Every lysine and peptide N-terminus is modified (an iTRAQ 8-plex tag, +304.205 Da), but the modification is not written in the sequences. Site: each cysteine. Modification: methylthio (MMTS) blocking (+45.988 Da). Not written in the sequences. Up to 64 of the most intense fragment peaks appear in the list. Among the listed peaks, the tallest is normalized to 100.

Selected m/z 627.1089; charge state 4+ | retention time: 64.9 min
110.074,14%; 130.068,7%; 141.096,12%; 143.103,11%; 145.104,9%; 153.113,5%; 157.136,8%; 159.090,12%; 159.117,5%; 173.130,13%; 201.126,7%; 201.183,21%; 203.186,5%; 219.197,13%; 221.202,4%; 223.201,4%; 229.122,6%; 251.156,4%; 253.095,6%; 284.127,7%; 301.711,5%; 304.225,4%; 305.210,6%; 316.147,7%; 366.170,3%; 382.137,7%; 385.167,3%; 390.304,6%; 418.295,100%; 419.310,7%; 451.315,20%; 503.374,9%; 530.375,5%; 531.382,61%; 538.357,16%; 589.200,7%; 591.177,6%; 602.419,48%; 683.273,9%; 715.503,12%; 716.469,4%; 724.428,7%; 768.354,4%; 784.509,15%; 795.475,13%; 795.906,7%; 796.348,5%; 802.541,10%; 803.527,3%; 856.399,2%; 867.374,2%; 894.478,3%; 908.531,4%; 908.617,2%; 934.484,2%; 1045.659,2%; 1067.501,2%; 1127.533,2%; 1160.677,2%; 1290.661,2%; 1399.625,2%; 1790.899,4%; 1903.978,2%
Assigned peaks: 451.315 y1+, 538.357 y2+, 724.428 y3+, 795.475 y4+, 795.906 y11++, 1790.899 y13+, 1903.978 y14+, 418.295 b1+, 531.382 b2+, 602.419 b3+, 715.503 b4+, 802.541 b5+, 784.509 b5-H2O+, 390.304 a1+, 173.130 int. LS-CO, 201.126 int. LS, 253.095 int. DH, 382.137 int. EDH, 110.074 imm. H, 159.090 imm. W
Proposed peptide: LIALSIDSVEDHLAWSK, probability 0.99
Mods: only the fixed ones
Formula: C100[13C]14H185N27[15N]2O33
Precursor mass error: -1.4 ppm
Explained intensity: 62%
Bonds covered: 10 of 16
Precursor neutral mass: 2504.406 Da
Order not shown by the fragments: D7-L13

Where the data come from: The sample under study is from Homo sapiens. Sample details: strain: Calu-3; material: cells. The protease used was trypsin. Note that the instrument was TripleTOF 5600.